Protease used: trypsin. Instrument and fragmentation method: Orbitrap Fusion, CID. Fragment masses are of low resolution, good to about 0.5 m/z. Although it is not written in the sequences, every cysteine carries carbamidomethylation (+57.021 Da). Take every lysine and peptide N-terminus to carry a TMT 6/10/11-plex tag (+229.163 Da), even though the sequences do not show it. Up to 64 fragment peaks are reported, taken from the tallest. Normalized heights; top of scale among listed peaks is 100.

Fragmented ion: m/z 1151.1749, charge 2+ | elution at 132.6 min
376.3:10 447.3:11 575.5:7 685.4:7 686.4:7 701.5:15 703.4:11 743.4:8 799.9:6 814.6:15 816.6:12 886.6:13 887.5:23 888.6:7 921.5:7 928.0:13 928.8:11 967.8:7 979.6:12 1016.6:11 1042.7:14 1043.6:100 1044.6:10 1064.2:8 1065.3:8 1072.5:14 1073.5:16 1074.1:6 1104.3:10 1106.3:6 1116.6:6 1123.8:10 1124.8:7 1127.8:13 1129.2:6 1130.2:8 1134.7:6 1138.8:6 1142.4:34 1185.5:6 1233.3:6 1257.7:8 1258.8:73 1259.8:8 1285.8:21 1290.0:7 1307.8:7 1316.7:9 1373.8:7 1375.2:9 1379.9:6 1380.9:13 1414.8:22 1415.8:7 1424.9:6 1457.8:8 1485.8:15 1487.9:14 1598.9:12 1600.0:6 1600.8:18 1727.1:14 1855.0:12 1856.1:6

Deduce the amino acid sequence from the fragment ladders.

At charge 2+, a precursor m/z of 1151.1749 gives a neutral mass of 2300.335 Da.

y ions: C-terminus first, starting mass water plus a proton (19.018):
y1 376.3: +357.3 = K(+229.16)
y2 447.3: +71.0 = A
y3 575.5: +128.2 = Q
y4 703.4: +127.9 = Q
y5 816.6: +113.2 = L/I
y6 887.5: +70.9 = A
y7 1016.6: +129.1 = E
y9 1258.8: +242.2 = a gap, perhaps E + L/I, or N + Q
y10 1373.8: +115.0 = D
y11 1487.9: +114.1 = N
y12 1600.8: +112.9 = L/I
The whole peptide (MH+) lies 700.5 above the last y ion, matching a gap, perhaps K(+229.16) + N, after taking off the terminal +229.16

b-ion ladder, read starting at the N-terminus, from a single proton (1.007):
b2 701.5: +700.5 = a gap, perhaps K(+229.16) + N, after taking off the terminal +229.16
b3 814.6: +113.1 = L/I
b5 1043.6: +229.0 = a gap, perhaps D + N, or Q + T
b7 1285.8: +242.2 = a gap, perhaps E + L/I, or N + Q
b8 1414.8: +129.0 = E
b9 1485.8: +71.0 = A
b10 1598.9: +113.1 = L/I
b11 1727.1: +128.2 = Q
b12 1855.0: +127.9 = Q
From the last b ion to the whole peptide (MH+, less water): 428.3 = a gap, perhaps A + K(+229.16)

Together the steps give (700.5 Da)LND(242.2 Da)EALQQAK, with each open stretch written as its mass. I and L are not distinguished.

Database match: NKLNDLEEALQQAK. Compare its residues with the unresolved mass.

700.5 = [TMT6plex]-NK[TMT6plex] (calculated 700.464)
242.2 = LE (calculated 242.127)
Whole peptide: calculated 2300.331 Da, measured 2300.335.

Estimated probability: 99%
Assigned peaks: y1 376.3; y2 447.3; y3 575.5; y4-18 685.4; y4-17 686.4; b2 701.5; y4 703.4; b9^2 743.4; b3 814.6; y5 816.6; y6 887.5; y6 13C 888.6; y13^2 979.6; y7 1016.6; b5 1043.6; b5 13C 1044.6; b6-18 1138.8; precursor-18^2 1142.4; y9 1258.8; y9 13C 1259.8; b7 1285.8; y10 1373.8; b8 1414.8; b8 13C 1415.8; a9 1457.8; b9 1485.8; y11 1487.9; b10 1598.9; b10 13C 1600.0; y12 1600.8; b11 1727.1; b12 1855.0; b12 13C 1856.1